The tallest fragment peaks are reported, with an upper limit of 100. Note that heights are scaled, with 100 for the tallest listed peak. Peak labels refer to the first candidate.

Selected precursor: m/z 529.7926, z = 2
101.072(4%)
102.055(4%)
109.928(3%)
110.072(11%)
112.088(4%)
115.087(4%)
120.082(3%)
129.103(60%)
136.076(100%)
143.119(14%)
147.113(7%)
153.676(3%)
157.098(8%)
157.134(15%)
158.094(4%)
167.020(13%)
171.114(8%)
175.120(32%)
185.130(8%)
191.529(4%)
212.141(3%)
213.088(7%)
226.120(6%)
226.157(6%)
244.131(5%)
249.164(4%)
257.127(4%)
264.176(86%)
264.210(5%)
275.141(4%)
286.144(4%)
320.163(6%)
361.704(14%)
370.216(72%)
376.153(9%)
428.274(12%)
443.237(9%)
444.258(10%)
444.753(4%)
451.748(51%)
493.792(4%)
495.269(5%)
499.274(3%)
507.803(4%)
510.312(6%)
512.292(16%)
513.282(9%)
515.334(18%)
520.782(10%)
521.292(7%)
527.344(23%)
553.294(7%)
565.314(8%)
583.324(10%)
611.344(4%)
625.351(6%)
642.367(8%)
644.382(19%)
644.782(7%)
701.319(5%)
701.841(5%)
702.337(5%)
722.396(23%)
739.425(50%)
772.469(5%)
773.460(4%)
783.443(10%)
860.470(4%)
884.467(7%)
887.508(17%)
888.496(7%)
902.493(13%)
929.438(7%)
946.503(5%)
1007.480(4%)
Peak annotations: y1 +R (175.120); y3 +PR (428.274); y4 +V (527.344); y4^2 (264.176); y5 +D (642.367); y6 +P (739.425); y6^2 (370.216); y7 +Y (902.493); y7^2 (451.748); b2 +GV (157.098); b3 +Y (320.163); b8 (884.467); y1-NH3 (158.094); y4-NH3 (510.312); y5-NH3 (625.351); y6-NH3 (722.396); y6-NH3^2 (361.704); y7-NH3^2 (443.237); a2 (129.103); PD internal (213.088); YPD internal (376.153); PDVPR internal (565.314); immonium R-NH3 (112.088); immonium Y (136.076)
Proposed peptide: GVYPDVPRR [almost certain, 99%]
Modified residues: none | Chemical formula: C47H75N15O13 | Monoisotopic mass: 1057.5669 Da | Bonds covered: 6 of 8 | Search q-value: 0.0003 | Protein: Aspartokinase (DEACI_0976, A0A8S0X0D5) | Location: 61-69 | Precursor neutral mass: 1057.571 Da

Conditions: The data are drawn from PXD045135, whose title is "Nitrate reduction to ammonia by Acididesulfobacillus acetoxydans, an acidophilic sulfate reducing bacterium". Sample from Acididesulfobacillus acetoxydans. Sample conditions: strain: DSM 29876; material: cells; medium: anoxic basal medium with glycerol and yeast extract; time: mid-exponential phase; treatment: nitrate as electron acceptor (20 mM nitrate). Proteolysis: trypsin. The instrument in this experiment was Orbitrap Exploris 480; ions were fragmented by HCD.